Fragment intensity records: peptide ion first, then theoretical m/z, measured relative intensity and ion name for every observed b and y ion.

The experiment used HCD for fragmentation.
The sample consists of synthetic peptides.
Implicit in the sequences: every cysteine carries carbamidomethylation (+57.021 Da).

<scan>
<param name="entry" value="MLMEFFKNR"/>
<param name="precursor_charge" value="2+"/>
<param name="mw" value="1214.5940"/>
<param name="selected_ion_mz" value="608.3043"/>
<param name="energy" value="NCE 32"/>
<peakList>
  <ion mz="175.119" intensity="10" label="y1"/>
  <ion mz="245.132" intensity="73" label="b2"/>
  <ion mz="282.666" intensity="1" label="y4^2"/>
  <ion mz="289.162" intensity="11" label="y2"/>
  <ion mz="356.200" intensity="9" label="y5^2"/>
  <ion mz="376.172" intensity="10" label="b3"/>
  <ion mz="417.257" intensity="17" label="y3"/>
  <ion mz="420.722" intensity="11" label="y6^2"/>
  <ion mz="486.242" intensity="52" label="y7^2"/>
  <ion mz="505.215" intensity="6" label="b4"/>
  <ion mz="521.248" intensity="2" label="b8^2"/>
  <ion mz="542.784" intensity="30" label="y8^2"/>
  <ion mz="564.325" intensity="33" label="y4"/>
  <ion mz="652.283" intensity="1" label="b5"/>
  <ion mz="711.394" intensity="62" label="y5"/>
  <ion mz="840.436" intensity="65" label="y6"/>
  <ion mz="971.477" intensity="100" label="y7"/>
  <ion mz="1041.490" intensity="1" label="b8"/>
  <ion mz="1084.561" intensity="15" label="y8"/>
</peakList>
</scan>

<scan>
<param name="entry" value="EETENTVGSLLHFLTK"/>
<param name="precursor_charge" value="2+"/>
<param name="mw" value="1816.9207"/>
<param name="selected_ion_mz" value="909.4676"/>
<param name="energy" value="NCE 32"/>
<peakList>
  <ion mz="147.113" intensity="15" label="y1"/>
  <ion mz="248.160" intensity="29" label="y2"/>
  <ion mz="259.092" intensity="24" label="b2"/>
  <ion mz="360.140" intensity="10" label="b3"/>
  <ion mz="361.245" intensity="22" label="y3"/>
  <ion mz="489.183" intensity="5" label="b4"/>
  <ion mz="508.300" intensity="36" label="y9^2"/>
  <ion mz="508.313" intensity="36" label="y4"/>
  <ion mz="557.835" intensity="3" label="y10^2"/>
  <ion mz="603.226" intensity="3" label="b5"/>
  <ion mz="608.358" intensity="3" label="y11^2"/>
  <ion mz="645.372" intensity="40" label="y5"/>
  <ion mz="704.273" intensity="9" label="b6"/>
  <ion mz="758.456" intensity="20" label="y6"/>
  <ion mz="780.425" intensity="6" label="y14^2"/>
  <ion mz="871.540" intensity="13" label="y7"/>
  <ion mz="958.572" intensity="16" label="y8"/>
  <ion mz="1015.594" intensity="100" label="y9"/>
  <ion mz="1114.662" intensity="42" label="y10"/>
  <ion mz="1215.710" intensity="23" label="y11"/>
  <ion mz="1310.622" intensity="3" label="b12"/>
  <ion mz="1329.753" intensity="22" label="y12"/>
  <ion mz="1457.691" intensity="5" label="b13"/>
  <ion mz="1559.843" intensity="5" label="y14"/>
  <ion mz="1570.775" intensity="3" label="b14"/>
</peakList>
</scan>

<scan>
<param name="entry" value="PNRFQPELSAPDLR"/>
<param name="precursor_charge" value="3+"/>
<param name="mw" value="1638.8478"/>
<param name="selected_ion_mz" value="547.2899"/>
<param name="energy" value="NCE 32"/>
<peakList>
  <ion mz="175.119" intensity="8" label="y1"/>
  <ion mz="184.606" intensity="1" label="b3^2"/>
  <ion mz="212.103" intensity="2" label="b2"/>
  <ion mz="250.645" intensity="21" label="y4^2"/>
  <ion mz="258.140" intensity="2" label="b4^2"/>
  <ion mz="286.164" intensity="3" label="y5^2"/>
  <ion mz="288.203" intensity="100" label="y2"/>
  <ion mz="322.169" intensity="26" label="b5^2"/>
  <ion mz="368.204" intensity="7" label="b3"/>
  <ion mz="370.696" intensity="20" label="b6^2"/>
  <ion mz="403.230" intensity="4" label="y3"/>
  <ion mz="435.217" intensity="45" label="b7^2"/>
  <ion mz="491.759" intensity="9" label="b8^2"/>
  <ion mz="499.269" intensity="7" label="y9^2"/>
  <ion mz="500.283" intensity="44" label="y4"/>
  <ion mz="515.273" intensity="8" label="b4"/>
  <ion mz="535.275" intensity="6" label="b9^2"/>
  <ion mz="570.793" intensity="1" label="b10^2"/>
  <ion mz="571.320" intensity="23" label="y5"/>
  <ion mz="643.331" intensity="72" label="b5"/>
  <ion mz="658.352" intensity="82" label="y6"/>
  <ion mz="714.883" intensity="2" label="y12^2"/>
  <ion mz="771.436" intensity="51" label="y7"/>
  <ion mz="771.905" intensity="10" label="y13^2"/>
  <ion mz="869.426" intensity="32" label="b7"/>
  <ion mz="900.479" intensity="9" label="y8"/>
  <ion mz="982.510" intensity="5" label="b8"/>
  <ion mz="997.531" intensity="17" label="y9"/>
  <ion mz="1069.542" intensity="2" label="b9"/>
  <ion mz="1140.580" intensity="2" label="b10"/>
</peakList>
</scan>

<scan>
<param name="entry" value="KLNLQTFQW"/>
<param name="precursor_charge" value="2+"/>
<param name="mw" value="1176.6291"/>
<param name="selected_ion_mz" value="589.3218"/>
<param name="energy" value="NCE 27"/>
<peakList>
  <ion mz="205.097" intensity="84" label="y1"/>
  <ion mz="242.186" intensity="3" label="b2"/>
  <ion mz="299.190" intensity="2" label="b5^2"/>
  <ion mz="333.156" intensity="30" label="y2"/>
  <ion mz="349.713" intensity="7" label="b6^2"/>
  <ion mz="356.229" intensity="6" label="b3"/>
  <ion mz="423.248" intensity="4" label="b7^2"/>
  <ion mz="469.313" intensity="14" label="b4"/>
  <ion mz="480.224" intensity="5" label="y3"/>
  <ion mz="581.272" intensity="4" label="y4"/>
  <ion mz="597.372" intensity="24" label="b5"/>
  <ion mz="698.420" intensity="47" label="b6"/>
  <ion mz="709.330" intensity="4" label="y5"/>
  <ion mz="822.414" intensity="1" label="y6"/>
  <ion mz="845.488" intensity="65" label="b7"/>
  <ion mz="973.547" intensity="100" label="b8"/>
</peakList>
</scan>

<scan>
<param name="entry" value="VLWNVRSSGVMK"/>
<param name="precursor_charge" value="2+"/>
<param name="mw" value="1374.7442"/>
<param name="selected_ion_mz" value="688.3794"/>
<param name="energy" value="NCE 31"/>
<peakList>
  <ion mz="147.113" intensity="46" label="y1"/>
  <ion mz="213.160" intensity="15" label="b2"/>
  <ion mz="278.153" intensity="34" label="y2"/>
  <ion mz="432.242" intensity="30" label="y8^2"/>
  <ion mz="513.282" intensity="4" label="b4"/>
  <ion mz="582.303" intensity="47" label="y10^2"/>
  <ion mz="608.307" intensity="7" label="y6"/>
  <ion mz="638.845" intensity="32" label="y11^2"/>
  <ion mz="764.408" intensity="7" label="y7"/>
  <ion mz="863.477" intensity="100" label="y8"/>
  <ion mz="977.520" intensity="19" label="y9"/>
  <ion mz="999.537" intensity="14" label="b9"/>
  <ion mz="1098.605" intensity="48" label="b10"/>
  <ion mz="1163.599" intensity="33" label="y10"/>
  <ion mz="1229.646" intensity="27" label="b11"/>
</peakList>
</scan>

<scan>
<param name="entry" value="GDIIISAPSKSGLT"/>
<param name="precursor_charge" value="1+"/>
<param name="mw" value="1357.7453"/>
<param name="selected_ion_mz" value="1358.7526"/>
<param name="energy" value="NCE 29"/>
<peakList>
  <ion mz="286.140" intensity="12" label="b3"/>
  <ion mz="399.224" intensity="18" label="b4"/>
  <ion mz="505.298" intensity="7" label="y5"/>
  <ion mz="512.308" intensity="6" label="b5"/>
  <ion mz="592.330" intensity="2" label="y6"/>
  <ion mz="599.340" intensity="4" label="b6"/>
  <ion mz="670.377" intensity="6" label="b7"/>
  <ion mz="689.383" intensity="100" label="y7"/>
  <ion mz="760.420" intensity="21" label="y8"/>
  <ion mz="767.430" intensity="1" label="b8"/>
  <ion mz="847.452" intensity="26" label="y9"/>
  <ion mz="854.462" intensity="1" label="b9"/>
  <ion mz="960.536" intensity="11" label="y10"/>
  <ion mz="982.557" intensity="2" label="b10"/>
  <ion mz="1069.589" intensity="14" label="b11"/>
  <ion mz="1073.620" intensity="4" label="y11"/>
  <ion mz="1126.610" intensity="6" label="b12"/>
  <ion mz="1186.704" intensity="8" label="y12"/>
  <ion mz="1239.694" intensity="20" label="b13"/>
</peakList>
</scan>

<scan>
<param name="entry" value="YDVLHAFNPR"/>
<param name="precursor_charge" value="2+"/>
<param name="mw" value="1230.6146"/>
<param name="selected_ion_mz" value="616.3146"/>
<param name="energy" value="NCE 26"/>
<peakList>
  <ion mz="175.119" intensity="5" label="y1"/>
  <ion mz="272.172" intensity="21" label="y2"/>
  <ion mz="279.098" intensity="44" label="b2"/>
  <ion mz="350.177" intensity="7" label="b6^2"/>
  <ion mz="371.193" intensity="100" label="y6^2"/>
  <ion mz="378.166" intensity="86" label="b3"/>
  <ion mz="386.215" intensity="16" label="y3"/>
  <ion mz="427.735" intensity="56" label="y7^2"/>
  <ion mz="477.269" intensity="82" label="y8^2"/>
  <ion mz="491.250" intensity="11" label="b4"/>
  <ion mz="533.283" intensity="42" label="y4"/>
  <ion mz="534.783" intensity="25" label="y9^2"/>
  <ion mz="604.320" intensity="100" label="y5"/>
  <ion mz="628.309" intensity="35" label="b5"/>
  <ion mz="699.346" intensity="19" label="b6"/>
  <ion mz="741.379" intensity="95" label="y6"/>
  <ion mz="846.414" intensity="5" label="b7"/>
  <ion mz="854.463" intensity="23" label="y7"/>
  <ion mz="953.532" intensity="6" label="y8"/>
  <ion mz="960.457" intensity="6" label="b8"/>
  <ion mz="1057.510" intensity="1" label="b9"/>
  <ion mz="1068.558" intensity="1" label="y9"/>
</peakList>
</scan>